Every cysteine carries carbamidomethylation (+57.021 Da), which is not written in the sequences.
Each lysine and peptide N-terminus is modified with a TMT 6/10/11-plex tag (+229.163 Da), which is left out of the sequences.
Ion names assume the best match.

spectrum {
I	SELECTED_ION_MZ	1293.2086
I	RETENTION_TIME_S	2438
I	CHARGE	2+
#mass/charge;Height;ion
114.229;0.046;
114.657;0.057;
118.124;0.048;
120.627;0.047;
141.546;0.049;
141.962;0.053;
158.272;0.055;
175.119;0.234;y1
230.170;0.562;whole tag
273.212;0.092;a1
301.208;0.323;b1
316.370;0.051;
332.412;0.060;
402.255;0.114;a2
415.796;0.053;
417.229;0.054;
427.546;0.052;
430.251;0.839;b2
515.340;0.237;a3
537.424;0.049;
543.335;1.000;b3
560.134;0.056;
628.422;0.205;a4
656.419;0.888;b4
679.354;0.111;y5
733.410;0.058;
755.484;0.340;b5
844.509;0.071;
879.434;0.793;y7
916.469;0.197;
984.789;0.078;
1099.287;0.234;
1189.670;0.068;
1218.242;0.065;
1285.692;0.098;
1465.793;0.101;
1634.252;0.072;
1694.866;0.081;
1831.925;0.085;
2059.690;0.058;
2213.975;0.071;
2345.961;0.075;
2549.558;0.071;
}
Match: AELLVHGGDKLDAENQVYR, fairly high
Molecular formula: C108[13C]8H187N29[15N]2O35
Backbone bonds with an ion: 8 of 18
Source protein: Obscurin (Obscn, A2AAJ9)
Organism: Mus musculus

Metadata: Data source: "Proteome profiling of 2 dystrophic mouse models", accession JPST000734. Sample from Mus musculus. Recorded for this sample: strain: C57BL/6 background; material: tibialis anterior muscle; health: mixed: healthy and Duchenne muscular dystrophy models; time: 16 weeks of age; multiplexed genotypes: wild type, mdx, mdx52 (3 mice each); fraction: IEF fraction 63. Digestion was done with trypsin. The mass spectrometer used was Q Exactive, with HCD as the fragmentation method.